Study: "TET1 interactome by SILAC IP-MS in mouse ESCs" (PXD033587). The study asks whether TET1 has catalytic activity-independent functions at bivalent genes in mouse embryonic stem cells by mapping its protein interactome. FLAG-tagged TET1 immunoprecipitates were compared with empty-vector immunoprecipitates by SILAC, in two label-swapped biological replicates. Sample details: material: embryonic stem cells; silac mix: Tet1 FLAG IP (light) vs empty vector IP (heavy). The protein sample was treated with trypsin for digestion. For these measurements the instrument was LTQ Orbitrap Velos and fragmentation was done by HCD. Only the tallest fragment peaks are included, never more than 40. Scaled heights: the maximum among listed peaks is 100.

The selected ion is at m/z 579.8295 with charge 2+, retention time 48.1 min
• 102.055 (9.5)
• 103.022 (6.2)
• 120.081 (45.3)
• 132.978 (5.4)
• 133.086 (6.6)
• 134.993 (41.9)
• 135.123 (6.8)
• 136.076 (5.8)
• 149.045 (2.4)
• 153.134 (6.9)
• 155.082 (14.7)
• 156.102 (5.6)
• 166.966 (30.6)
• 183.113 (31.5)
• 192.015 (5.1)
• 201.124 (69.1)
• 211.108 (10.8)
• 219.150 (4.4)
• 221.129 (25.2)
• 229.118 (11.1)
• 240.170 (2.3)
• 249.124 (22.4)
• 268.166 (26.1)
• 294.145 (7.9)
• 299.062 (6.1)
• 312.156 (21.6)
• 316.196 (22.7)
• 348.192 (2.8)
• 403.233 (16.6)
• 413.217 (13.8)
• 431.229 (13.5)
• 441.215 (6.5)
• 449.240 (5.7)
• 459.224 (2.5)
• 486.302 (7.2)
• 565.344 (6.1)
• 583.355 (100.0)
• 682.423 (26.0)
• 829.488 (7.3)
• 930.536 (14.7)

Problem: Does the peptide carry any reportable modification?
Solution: Yes, the peptide bears a heavy SILAC label on K10.

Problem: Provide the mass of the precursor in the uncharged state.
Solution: (m/z − 1.00728) × 2 = 1157.644 Da.

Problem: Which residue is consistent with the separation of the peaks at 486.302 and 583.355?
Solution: The observed gap, 97.053, agrees with the residue mass of proline (P), 97.053.

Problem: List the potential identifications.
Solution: EVTFVPGLYK[+6.0201], 99%

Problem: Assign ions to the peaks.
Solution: 102.055: a1, 120.081: imm. F, 135.123: y1-H2O, 136.076: imm. Y, 153.134: y1, 155.082: int(PG), 201.124: a2, 211.108: b2-H2O, 221.129: int(TF-CO), 229.118: b2, 249.124: int(TF), 268.166: int(PGL), 312.156: b3-H2O, 316.196: y2, 348.192: int(VTF), 431.229: int(PGLY), 459.224: b4-H2O, 486.302: y4, 583.355: y5, 682.423: y6, 829.488: y7, 930.536: y8

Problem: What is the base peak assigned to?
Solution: What appears at m/z 583.355 is y5, namely the last 5 residues (PGLYK), charge 1+.

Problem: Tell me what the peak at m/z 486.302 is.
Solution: m/z 486.302 represents y4, namely the last 4 residues (GLYK), charge 1+.

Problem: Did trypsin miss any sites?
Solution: No missed sites.

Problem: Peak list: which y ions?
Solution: y1, y2, y4, y5, y6, y7 and y8.